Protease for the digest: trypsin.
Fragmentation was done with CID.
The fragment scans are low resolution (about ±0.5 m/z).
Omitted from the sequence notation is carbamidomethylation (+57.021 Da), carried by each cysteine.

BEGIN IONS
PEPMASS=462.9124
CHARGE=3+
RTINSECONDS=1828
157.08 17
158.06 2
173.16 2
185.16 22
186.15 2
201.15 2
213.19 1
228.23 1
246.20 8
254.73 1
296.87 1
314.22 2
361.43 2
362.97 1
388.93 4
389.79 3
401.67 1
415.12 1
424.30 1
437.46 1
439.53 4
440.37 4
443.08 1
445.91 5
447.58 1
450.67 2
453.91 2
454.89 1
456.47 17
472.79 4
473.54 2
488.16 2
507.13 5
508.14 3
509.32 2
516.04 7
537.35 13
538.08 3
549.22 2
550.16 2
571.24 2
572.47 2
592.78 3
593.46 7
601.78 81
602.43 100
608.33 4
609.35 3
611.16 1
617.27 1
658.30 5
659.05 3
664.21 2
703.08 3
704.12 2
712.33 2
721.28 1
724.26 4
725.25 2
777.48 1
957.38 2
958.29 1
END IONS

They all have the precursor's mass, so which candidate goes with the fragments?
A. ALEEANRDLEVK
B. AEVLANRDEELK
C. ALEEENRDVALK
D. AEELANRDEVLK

It's A: ALEEANRDLEVK. Matching the b and y ions to the spectrum gives 13 for A, 5 for B, 9 for C and 8 for D.

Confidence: 99%
Labelled peaks: 601.78 (y10++) | 185.16 (b2) | 157.08 (a2) | 537.35 (y9++) | 246.20 (y2) | 658.30 (y11++) | 472.79 (y8++) | 488.16 (y4) | 571.24 (b10++)